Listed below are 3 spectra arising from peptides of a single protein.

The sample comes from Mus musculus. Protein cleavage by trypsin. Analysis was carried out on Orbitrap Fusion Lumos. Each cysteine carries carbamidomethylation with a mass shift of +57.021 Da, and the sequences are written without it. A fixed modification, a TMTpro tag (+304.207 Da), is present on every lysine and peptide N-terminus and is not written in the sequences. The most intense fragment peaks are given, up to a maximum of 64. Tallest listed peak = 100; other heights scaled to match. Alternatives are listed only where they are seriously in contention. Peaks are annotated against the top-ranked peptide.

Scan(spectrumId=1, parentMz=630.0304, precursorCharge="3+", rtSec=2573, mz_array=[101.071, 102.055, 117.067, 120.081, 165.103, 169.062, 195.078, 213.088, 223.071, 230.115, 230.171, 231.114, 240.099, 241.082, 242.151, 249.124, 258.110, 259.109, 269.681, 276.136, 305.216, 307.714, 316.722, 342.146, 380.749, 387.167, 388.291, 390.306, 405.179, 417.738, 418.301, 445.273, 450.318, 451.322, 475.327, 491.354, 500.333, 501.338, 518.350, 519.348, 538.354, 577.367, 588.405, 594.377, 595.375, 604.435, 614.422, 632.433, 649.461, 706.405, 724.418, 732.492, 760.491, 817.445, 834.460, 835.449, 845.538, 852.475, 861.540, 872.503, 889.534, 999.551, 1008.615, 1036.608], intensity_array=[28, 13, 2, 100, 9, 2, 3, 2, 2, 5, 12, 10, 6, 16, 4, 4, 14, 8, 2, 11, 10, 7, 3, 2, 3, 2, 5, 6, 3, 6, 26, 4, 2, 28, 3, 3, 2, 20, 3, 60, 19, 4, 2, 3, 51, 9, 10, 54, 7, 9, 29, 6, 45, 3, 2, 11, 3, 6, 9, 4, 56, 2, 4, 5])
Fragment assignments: 101.071: immonium Q; 102.055: immonium E; 120.081: immonium F; 230.115: internal QE-CO; 240.099: internal QE-H2O; 242.151: internal LQ; 258.110: internal QE; 269.681: y2^2; 276.136: internal FQ; 305.216: cleaved tag; 387.167: internal QEF-H2O; 390.306: a1; 405.179: internal QEF; 417.738: y5-H2O^2; 418.301: b1; 451.322: y1; 491.354: a2; 501.338: b2-H2O; 519.348: b2; 538.354: y2; 577.367: y3-H2O; 595.375: y3; 604.435: a3; 614.422: b3-H2O; 632.433: b3; 706.405: y4-H2O; 724.418: y4; 732.492: a4; 760.491: b4; 834.460: y5-H2O; 835.449: y5-NH3; 852.475: y5; 861.540: a5; 872.503: b5-NH3; 889.534: b5; 999.551: y6; 1008.615: a6; 1036.608: b6
Best match: LTLQEFQEGSK
Assignment confidence: 99%

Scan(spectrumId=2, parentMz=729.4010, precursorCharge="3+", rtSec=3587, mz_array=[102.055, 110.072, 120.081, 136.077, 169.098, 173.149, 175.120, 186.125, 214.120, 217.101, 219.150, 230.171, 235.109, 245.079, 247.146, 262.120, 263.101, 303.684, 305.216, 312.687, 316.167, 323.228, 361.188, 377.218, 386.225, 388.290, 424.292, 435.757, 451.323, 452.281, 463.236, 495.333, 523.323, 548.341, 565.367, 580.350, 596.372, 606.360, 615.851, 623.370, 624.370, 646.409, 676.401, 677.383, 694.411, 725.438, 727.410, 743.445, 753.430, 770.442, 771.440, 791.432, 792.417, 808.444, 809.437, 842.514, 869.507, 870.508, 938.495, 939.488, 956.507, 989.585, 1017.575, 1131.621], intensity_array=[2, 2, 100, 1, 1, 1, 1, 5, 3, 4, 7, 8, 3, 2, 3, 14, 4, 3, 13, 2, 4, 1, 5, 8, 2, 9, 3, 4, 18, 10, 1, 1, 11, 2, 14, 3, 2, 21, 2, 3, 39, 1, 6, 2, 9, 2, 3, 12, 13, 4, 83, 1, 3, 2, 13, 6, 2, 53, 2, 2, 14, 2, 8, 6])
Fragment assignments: 102.055: immonium E; 120.081: immonium F; 186.125: internal NV-CO; 214.120: internal NV; 219.150: internal FV-CO; 245.079: internal DE; 247.146: internal FV; 262.120: internal FN; 305.216: cleaved tag; 361.188: internal VFN; 424.292: a1; 451.323: y1; 452.281: b1; 495.333: a2; 523.323: b2; 548.341: y2-NH3; 565.367: y2; 596.372: a3; 606.360: b3-H2O; 624.370: b3; 676.401: y3-H2O; 677.383: y3-NH3; 694.411: y3; 743.445: a4; 753.430: b4-H2O; 771.440: b4; 791.432: y4-H2O; 792.417: y4-NH3; 809.437: y4; 842.514: a5; 870.508: b5; 938.495: y5-H2O; 939.488: y5-NH3; 956.507: y5; 989.585: a6; 1017.575: b6; 1131.621: b7
Best match: FATFVFNVFDENK
Assignment confidence: 99%

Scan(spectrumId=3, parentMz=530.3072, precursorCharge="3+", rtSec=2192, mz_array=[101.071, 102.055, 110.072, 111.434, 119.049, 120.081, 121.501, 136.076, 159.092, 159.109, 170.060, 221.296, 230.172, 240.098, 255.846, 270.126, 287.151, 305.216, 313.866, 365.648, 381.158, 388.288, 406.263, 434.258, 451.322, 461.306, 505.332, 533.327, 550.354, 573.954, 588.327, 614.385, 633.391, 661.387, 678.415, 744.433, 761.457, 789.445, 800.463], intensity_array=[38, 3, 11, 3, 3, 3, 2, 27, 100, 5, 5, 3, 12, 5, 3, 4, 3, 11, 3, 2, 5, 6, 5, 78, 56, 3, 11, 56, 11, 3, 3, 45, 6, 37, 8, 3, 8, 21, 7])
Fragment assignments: 101.071: immonium Q; 102.055: immonium E; 136.076: immonium Y; 159.092: immonium W; 305.216: cleaved tag; 406.263: a1; 434.258: b1; 451.322: y1; 505.332: a2; 533.327: b2; 614.385: y2; 633.391: a3; 661.387: b3; 789.445: b4; 800.463: y3
Best match: EVQQWYK
Assignment confidence: 99%

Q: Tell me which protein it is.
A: Neuronal calcium sensor 1 (Ncs1, Q8BNY6).

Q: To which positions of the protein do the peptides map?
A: EVQQWYK (26-32), FATFVFNVFDENK (64-76), LTLQEFQEGSK (164-174).

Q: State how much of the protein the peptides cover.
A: Coverage = 31/190 residues = 16%.